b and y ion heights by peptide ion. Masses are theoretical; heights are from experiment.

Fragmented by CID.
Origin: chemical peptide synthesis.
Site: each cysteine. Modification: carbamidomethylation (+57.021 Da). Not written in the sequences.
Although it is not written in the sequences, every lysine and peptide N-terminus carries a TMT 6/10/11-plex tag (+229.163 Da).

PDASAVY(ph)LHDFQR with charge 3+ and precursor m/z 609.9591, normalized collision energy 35
```
- 175.119	5 y1
- 283.140	2 y4++
- 303.178	9 y2
- 327.223	6 b1
- 351.670	66 y5++
- 408.212	26 y6++
- 442.250	55 b2
- 450.246	74 y3
- 513.287	27 b3
- 529.726	59 y7++
- 565.273	84 y4
- 579.261	64 y8++
- 600.319	44 b4
- 614.779	3 y9++
- 632.302	49 b9++
- 658.295	22 y10++
- 671.356	73 b5
- 689.816	100 b10++
- 693.814	40 y11++
- 702.332	93 y5
- 751.327	8 y12++
- 763.350	12 b11++
- 770.425	74 b6
- 815.416	38 y6
- 827.379	49 b12++
- 1013.454	32 b7
- 1058.446	28 y7
- 1126.538	17 b8
- 1157.514	2 y8
- 1228.551	2 y9
```

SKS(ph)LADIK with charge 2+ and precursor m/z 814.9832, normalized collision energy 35
```
- 376.276	67 y1
- 394.758	1 y5++
- 477.775	1 b4++
- 489.360	100 y2
- 513.293	2 b5++
- 570.807	2 b6++
- 604.387	8 y3
- 627.349	11 b7++
- 656.886	3 y7++
- 674.460	7 b2
- 675.424	6 y4
- 788.508	11 y5
- 955.506	2 y6
- 1025.580	4 b5
- 1140.607	23 b6
- 1253.691	5 b7
```

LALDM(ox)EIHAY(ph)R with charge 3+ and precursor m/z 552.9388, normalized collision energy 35
```
- 175.119	4 y1
- 209.578	1 y2++
- 313.626	61 y4++
- 343.254	5 b1
- 370.168	33 y5++
- 414.291	13 b2
- 418.149	20 y2
- 434.689	3 y6++
- 489.186	61 y3
- 508.207	65 y7++
- 527.375	29 b3
- 565.720	2 y8++
- 584.815	11 b8++
- 620.334	9 b9++
- 622.263	3 y9++
- 626.245	100 y4
- 642.402	87 b4
- 657.781	4 y10++
- 739.329	14 y5
- 741.849	10 b10++
- 789.438	8 b5
- 868.371	3 y6
- 918.480	38 b6
- 1015.407	1 y7
- 1031.564	16 b7
```

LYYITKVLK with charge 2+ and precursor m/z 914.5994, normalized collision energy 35
```
- 343.254	33 b1
- 376.276	58 y1
- 473.347	4 y4++
- 489.360	39 y2
- 506.318	45 b2
- 523.871	8 y5++
- 580.413	9 y6++
- 588.428	33 y3
- 620.889	21 b6++
- 661.944	19 y7++
- 669.381	72 b3
- 670.423	100 b7++
- 726.965	55 b8++
- 743.476	59 y8++
- 782.465	48 b4
- 883.513	29 b5
- 945.686	35 y4
- 1046.734	81 y5
- 1159.818	52 y6
- 1240.771	36 b6
- 1322.881	58 y7
- 1339.839	48 b7
- 1452.923	54 b8
- 1485.944	51 y8
```

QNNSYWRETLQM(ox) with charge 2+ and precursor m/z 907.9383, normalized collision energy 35
```
- 654.320	7 b8++
- 704.844	13 b9++
- 761.386	13 b10++
- 825.415	100 b11++
- 836.410	7 b5
- 1022.489	7 b6
```

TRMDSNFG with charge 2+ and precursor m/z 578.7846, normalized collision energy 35
```
- 223.108	4 y2
- 331.218	12 b1
- 337.151	2 y3
- 367.197	100 b4++
- 410.713	4 b5++
- 467.734	29 b6++
- 487.319	2 b2
- 539.210	1 y5
- 541.269	30 b7++
- 733.386	5 b4
- 820.418	1 b5
- 826.351	1 y7
- 934.461	7 b6
```

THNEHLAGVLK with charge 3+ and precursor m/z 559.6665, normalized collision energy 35
```
- 331.218	1 b1
- 356.185	3 b4++
- 376.276	24 y1
- 424.714	100 b5++
- 468.277	4 b2
- 481.256	82 b6++
- 483.819	5 y7++
- 489.360	48 y2
- 516.775	47 b7++
- 545.286	32 b8++
- 548.340	3 y8++
- 582.320	8 b3
- 588.428	11 y3
- 594.820	28 b9++
- 645.450	54 y4
- 651.362	20 b10++
- 711.362	17 b4
- 716.487	63 y5
- 829.571	13 y6
- 848.421	6 b5
```

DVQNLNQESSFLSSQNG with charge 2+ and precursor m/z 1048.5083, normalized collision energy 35
```
- 345.197	42 b1
- 405.173	15 y4
- 444.266	19 b2
- 492.205	23 y5
- 572.324	35 b3
- 605.289	31 y6
- 686.367	19 b4
- 752.357	27 y7
- 799.451	100 b5
- 839.389	81 y8
- 913.494	54 b6
- 926.421	46 y9
- 1055.464	8 y10
- 1170.595	77 b8
- 1183.523	23 y11
- 1257.627	46 b9
- 1297.566	54 y12
- 1344.659	38 b10
- 1410.650	12 y13
- 1491.728	54 b11
- 1524.693	15 y14
- 1604.812	85 b12
- 1652.751	12 y15
- 1691.844	31 b13
- 1751.819	23 y16
- 1778.876	19 b14
```

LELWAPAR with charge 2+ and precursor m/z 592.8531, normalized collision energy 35
```
- 175.119	6 y1
- 343.254	25 b1
- 414.246	11 y4
- 472.297	46 b2
- 585.381	22 b3
- 600.325	14 y5
- 713.409	42 y6
- 771.460	36 b4
- 842.497	100 b5
- 939.550	3 b6
- 1010.587	20 b7
```

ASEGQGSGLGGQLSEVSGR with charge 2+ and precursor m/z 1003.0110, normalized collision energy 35
```
- 301.207	19 b1
- 319.172	9 y3
- 388.239	19 b2
- 418.241	24 y4
- 517.282	72 b3
- 547.283	19 y5
- 574.303	24 b4
- 634.315	50 y6
- 702.362	76 b5
- 747.400	31 y7
- 759.383	22 b6
- 846.415	44 b7
- 875.458	22 y8
- 903.437	54 b8
- 932.480	35 y9
- 1016.521	31 b9
- 1073.542	28 b10
- 1102.585	33 y11
- 1130.564	19 b11
- 1159.607	54 y12
- 1246.639	22 y13
- 1258.623	39 b12
- 1303.660	81 y14
- 1371.707	39 b13
- 1431.719	15 y15
- 1458.739	19 b14
- 1488.740	100 y16
- 1587.781	33 b15
- 1617.783	17 y17
- 1686.850	26 b16
- 1704.815	46 y18
- 1773.882	4 b17
- 1830.903	28 b18
```

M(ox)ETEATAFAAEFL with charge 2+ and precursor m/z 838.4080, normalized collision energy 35
```
- 279.170	8 y2
- 408.213	6 y3
- 479.250	6 y4
- 506.248	31 b2
- 550.287	14 y5
- 697.356	22 y6
- 736.339	8 b4
- 768.393	8 y7
- 807.376	19 b5
- 869.440	6 y8
- 908.423	14 b6
- 940.477	6 y9
- 979.460	50 b7
- 1126.529	47 b8
- 1170.568	100 y11
- 1197.566	28 b9
- 1268.603	17 b10
- 1397.646	14 b11
```

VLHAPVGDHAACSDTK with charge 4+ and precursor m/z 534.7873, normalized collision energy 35
```
- 239.165	1 y2++
- 290.194	51 b3++
- 325.713	33 b4++
- 329.239	4 b1
- 374.239	1 b5++
- 376.276	18 y1
- 385.887	9 b9+++
- 409.566	16 b10+++
- 420.210	10 y5++
- 423.774	4 b6++
- 433.245	22 b11+++
- 442.323	23 b2
- 452.284	1 b7++
- 455.729	1 y6++
- 477.323	29 y2
- 486.589	20 b12+++
- 491.247	8 y7++
- 496.243	85 y12+++
- 509.798	12 b8++
- 515.600	10 b13+++
- 519.922	16 y13+++
- 553.942	22 b14+++
- 559.777	4 y8++
- 565.609	2 y14+++
- 578.327	16 b9++
- 579.382	22 b3
- 587.624	9 b15+++
- 592.350	13 y3
- 613.846	7 b10++
- 617.290	1 y9++
- 645.801	11 y10++
- 649.364	16 b11++
- 650.419	43 b4
- 679.382	16 y4
- 695.335	7 y11++
- 729.380	3 b12++
- 743.862	100 y12++
- 779.380	7 y13++
- 830.409	3 b14++
- 839.413	7 y5
- 910.450	3 y6
```

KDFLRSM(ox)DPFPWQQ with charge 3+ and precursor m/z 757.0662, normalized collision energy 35
```
- 275.135	2 y2
- 294.218	1 b1++
- 351.731	9 b2++
- 481.807	1 b4++
- 558.267	21 y4
- 559.858	10 b5++
- 587.428	2 b1
- 603.374	7 b6++
- 676.892	3 b7++
- 702.455	45 b2
- 705.336	2 y5
- 710.838	1 y11++
- 734.405	84 b8++
- 782.932	3 b9++
- 784.372	1 y12++
- 802.388	21 y6
- 841.885	10 y13++
- 856.466	100 b10++
- 904.992	3 b11++
- 917.415	1 y7
- 998.032	46 b12++
- 1062.061	46 b13++
- 1064.451	1 y8
- 1467.803	1 b8
- 1567.736	1 y12
```